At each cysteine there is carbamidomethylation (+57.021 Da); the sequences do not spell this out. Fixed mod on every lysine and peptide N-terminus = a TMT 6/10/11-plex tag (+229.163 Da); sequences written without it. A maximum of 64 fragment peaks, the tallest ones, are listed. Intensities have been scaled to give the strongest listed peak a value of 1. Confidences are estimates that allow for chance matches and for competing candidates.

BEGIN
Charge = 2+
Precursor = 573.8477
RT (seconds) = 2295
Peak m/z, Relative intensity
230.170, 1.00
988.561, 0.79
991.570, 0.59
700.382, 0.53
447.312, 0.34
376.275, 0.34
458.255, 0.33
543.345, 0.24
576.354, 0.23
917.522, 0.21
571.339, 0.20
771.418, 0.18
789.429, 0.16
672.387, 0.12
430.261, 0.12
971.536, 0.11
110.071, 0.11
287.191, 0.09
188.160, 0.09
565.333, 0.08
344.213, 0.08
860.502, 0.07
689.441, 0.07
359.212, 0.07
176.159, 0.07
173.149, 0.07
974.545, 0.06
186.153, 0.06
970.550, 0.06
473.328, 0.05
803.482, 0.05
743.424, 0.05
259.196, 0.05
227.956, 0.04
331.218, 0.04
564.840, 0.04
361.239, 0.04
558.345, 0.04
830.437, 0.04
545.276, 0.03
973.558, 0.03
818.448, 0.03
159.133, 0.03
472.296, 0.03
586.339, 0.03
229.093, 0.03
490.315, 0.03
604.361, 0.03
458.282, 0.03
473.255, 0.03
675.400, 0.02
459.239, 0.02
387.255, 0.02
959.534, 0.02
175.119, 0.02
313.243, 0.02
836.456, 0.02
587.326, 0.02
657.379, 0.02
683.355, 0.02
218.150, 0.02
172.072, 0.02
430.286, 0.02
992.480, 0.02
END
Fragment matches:
m/z 376.275: y1 +K
m/z 447.312: y2 +A
m/z 576.354: y3 +E
m/z 689.441: y4 +I
m/z 803.482: y5 +N
m/z 860.502: y6 +G
m/z 287.191: b1 +G
m/z 344.213: b2 +G
m/z 458.255: b3 +N
m/z 571.339: b4 +I
m/z 700.382: b5 +E
m/z 771.418: b6 +A
m/z 430.286: y2-17
m/z 558.345: y3-18
m/z 683.355: b5-17
m/z 259.196: a1
m/z 430.261: a3
m/z 543.345: a4
m/z 672.387: a5
m/z 743.424: a6
m/z 564.840: p-18^2+
m/z 565.333: p-17^2+
m/z 230.170: cleaved tag
Top hit: GGNIEAK, probability 0.99
Chemical formula: C44[13C]8H89N11[15N]2O15 | Calculated monoisotopic mass: 1145.6810 Da | Precursor error: -0.1 ppm | Intensity explained: 57% | Backbone bonds with an ion: 6 of 6 | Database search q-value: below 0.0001 | Stretches of unproven order: none

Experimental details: The sample derives from Drosophila melanogaster. Sample details: material: embryos; time: 18-24 h after egg laying; extract: anti-HA immunoprecipitation; mixed conditions: BRWD3-HA IP and Oregon-R control IP, 3 replicates each. Proteins were cut into peptides with trypsin. Fragmentation by HCD; spectra measured on Orbitrap Fusion.